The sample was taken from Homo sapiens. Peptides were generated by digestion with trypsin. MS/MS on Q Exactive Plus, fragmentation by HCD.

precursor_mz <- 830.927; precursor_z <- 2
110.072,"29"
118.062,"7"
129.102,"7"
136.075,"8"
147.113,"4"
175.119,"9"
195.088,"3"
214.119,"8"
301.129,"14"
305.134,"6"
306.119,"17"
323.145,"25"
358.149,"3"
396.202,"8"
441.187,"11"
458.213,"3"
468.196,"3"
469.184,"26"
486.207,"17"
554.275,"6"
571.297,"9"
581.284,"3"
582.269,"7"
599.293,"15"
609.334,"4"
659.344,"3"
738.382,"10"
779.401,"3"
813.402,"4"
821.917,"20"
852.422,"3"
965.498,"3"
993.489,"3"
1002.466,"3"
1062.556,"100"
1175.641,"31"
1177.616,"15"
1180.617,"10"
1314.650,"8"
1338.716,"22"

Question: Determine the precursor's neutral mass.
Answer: Result 1659.839 Da; calc: (m/z − 1.00728) × 2.

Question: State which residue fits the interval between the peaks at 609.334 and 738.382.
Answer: Difference 129.048, in line with glutamate (E) (residue mass 129.043).

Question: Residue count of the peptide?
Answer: Length: 14 residues.

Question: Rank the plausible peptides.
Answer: QGHYLPLNEAVYTR
Confidence: 99%

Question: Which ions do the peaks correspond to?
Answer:
- y(9), 1062.556
- y(10), 1175.641
- immonium H, 110.072
- b(4)-NH3, 469.184
- b(3), 323.145
- precursor-H2O++, 821.917
- b(3)-NH3, 306.119
- b(4), 486.207
- b(5), 599.293
- internal HY, 301.129
- y(6), 738.382
- a(5), 571.297
- y(1), 175.119
- immonium Y, 136.075
- b(5)-NH3, 582.269
- b(3)-H2O, 305.134
- y(5), 609.334
- y(7), 852.422
- a(4), 458.213
- b(4)-H2O, 468.196
- internal GH, 195.088
- y(8), 965.498
- internal GHY, 358.149
- b(5)-H2O, 581.284

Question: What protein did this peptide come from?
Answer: Long-chain fatty acid transport protein 1 (SLC27A1, Q6PCB7), residues 625 to 638.

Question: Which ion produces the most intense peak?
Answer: The ion observed at m/z 1062.556 is y(9). It represents the last 9 residues (PLNEAVYTR), charge 1+.